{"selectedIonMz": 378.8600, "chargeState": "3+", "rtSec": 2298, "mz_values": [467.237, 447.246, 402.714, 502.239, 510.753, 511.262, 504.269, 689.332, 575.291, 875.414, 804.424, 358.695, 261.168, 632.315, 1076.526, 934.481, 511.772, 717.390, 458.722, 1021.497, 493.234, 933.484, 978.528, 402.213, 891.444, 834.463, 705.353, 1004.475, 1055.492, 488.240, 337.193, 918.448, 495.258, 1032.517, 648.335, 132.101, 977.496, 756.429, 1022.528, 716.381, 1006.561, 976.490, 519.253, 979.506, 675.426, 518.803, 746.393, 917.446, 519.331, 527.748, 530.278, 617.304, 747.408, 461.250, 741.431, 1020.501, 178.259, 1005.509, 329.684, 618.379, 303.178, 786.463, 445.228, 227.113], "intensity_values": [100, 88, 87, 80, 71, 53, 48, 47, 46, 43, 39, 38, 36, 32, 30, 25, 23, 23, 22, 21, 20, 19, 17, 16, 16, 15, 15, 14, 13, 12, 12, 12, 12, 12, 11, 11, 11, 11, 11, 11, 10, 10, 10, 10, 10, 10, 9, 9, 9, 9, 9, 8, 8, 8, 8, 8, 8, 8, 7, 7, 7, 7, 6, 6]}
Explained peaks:
- 132.101: y1 +I
- 648.335: y6
- 705.353: y7 +G
- 891.444: y8 +W
- 575.291: z5
- 632.315: z6 +G
- 689.332: z7 +G
- 875.414: z8 +W
- 458.722: b8++
- 502.239: b9++ +S
- 261.168: c2 +SR
- 447.246: c3 +W
- 504.269: c4 +G
- 717.390: c6 +GR
- 804.424: c7 +S
- 402.714: c7++
- 467.237: c8++ +E
- 1020.501: c9 +S
- 510.753: c9++
- 1032.517: z9+H
- 227.113: b2-NH3
- 493.234: b9-H2O++
- 716.381: c6-H
Matches:
#1 SRWGGRSESI (prob. 99%)
PTMs: none; Theoretical neutral mass: 1133.5578 Da; Share of listed intensity explained: 61%; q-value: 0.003; Observed mass: 1133.558 Da

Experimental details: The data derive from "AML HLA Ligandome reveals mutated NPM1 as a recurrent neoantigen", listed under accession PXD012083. The sample is from Homo sapiens. Sample details: clinical group: acute myeloid leukemia; extract: HLA-bound peptides (immunoprecipitation). Peptides analyzed as is, no protease digest. These are EThcD spectra.